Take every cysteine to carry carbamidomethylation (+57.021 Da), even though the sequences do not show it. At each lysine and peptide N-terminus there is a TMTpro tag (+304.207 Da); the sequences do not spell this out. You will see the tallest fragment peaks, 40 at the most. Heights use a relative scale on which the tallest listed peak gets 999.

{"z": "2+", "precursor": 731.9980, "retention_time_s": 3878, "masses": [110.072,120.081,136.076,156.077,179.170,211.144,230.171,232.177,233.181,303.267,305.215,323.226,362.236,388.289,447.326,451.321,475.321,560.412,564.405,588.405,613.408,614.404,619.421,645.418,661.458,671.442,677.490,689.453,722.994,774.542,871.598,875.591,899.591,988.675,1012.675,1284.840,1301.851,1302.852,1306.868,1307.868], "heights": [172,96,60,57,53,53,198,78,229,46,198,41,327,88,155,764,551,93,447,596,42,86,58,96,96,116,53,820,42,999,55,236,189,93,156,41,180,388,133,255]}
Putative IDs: {"GLLTPIIK": "very high"}
PTMs: only the fixed ones
Monoisotopic mass: 1461.9780 Da
Mass error: +2.4 ppm
Matched intensity: 72%
Bond coverage: 7 of 7
Species: Homo sapiens
Observed mass: 1461.981 Da
Order taken from the database: none
Identified fragments: y1 (451.321), y2 (564.405), y3 (677.490), y4 (774.542), y5 (875.591), y6 (988.675), b1 (362.236), b2 (475.321), b3 (588.405), b4 (689.453), b6 (899.591), b7 (1012.675), b4-18 (671.442), a2 (447.326), a3 (560.412), a4 (661.458), a6 (871.598), precursor-18^2 (722.994), internal PI (211.144), cleaved tag (305.215)

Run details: Biological source: Homo sapiens. The proteins had been digested by trypsin. Fragmentation was carried out by HCD, with Q Exactive HF as the instrument.